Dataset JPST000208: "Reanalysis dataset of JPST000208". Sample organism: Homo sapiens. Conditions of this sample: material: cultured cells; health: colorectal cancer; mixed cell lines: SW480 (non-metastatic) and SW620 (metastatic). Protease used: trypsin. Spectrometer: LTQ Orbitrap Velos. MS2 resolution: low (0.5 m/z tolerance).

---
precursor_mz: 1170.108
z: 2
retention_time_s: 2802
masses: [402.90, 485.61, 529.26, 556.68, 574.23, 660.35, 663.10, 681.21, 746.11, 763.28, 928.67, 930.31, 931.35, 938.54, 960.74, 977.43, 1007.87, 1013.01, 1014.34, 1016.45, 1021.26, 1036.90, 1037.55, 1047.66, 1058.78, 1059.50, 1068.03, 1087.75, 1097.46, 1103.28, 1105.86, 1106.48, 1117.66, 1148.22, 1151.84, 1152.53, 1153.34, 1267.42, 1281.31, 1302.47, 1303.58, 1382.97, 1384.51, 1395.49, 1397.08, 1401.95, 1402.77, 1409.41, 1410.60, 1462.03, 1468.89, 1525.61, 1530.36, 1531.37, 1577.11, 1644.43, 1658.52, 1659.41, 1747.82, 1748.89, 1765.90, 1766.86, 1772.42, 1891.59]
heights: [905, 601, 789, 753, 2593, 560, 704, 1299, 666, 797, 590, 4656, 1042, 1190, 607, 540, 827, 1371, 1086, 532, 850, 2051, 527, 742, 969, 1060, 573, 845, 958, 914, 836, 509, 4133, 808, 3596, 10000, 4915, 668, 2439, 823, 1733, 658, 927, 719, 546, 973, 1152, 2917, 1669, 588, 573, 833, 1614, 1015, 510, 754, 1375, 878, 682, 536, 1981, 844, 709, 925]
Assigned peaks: y5 = 574.23, y9 = 930.31, y12 = 1302.47, y14 = 1530.36, y15 = 1658.52, b6 = 681.21, b8 = 938.54, b9 = 1037.55, b10 = 1152.53, b11 = 1281.31, b12 = 1409.41, b16 = 1765.90, y13-NH3 = 1384.51, b6-H2O = 663.10, b16-H2O = 1747.82, y9 13C = 931.35, b10 13C = 1153.34, b12 13C = 1410.60, y14 13C = 1531.37, y15 13C = 1659.41, b16 13C = 1766.86
Top candidate: VFSAYIKEVDEKPASTPWGSK (high, 99%)
Modifications: none
Molecular formula: C108H163N25O33
Calculated mass: 2338.1845 Da
Cleavages seen: 8 of 20
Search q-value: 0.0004
Species: Homo sapiens
Precursor neutral mass: 2338.201 Da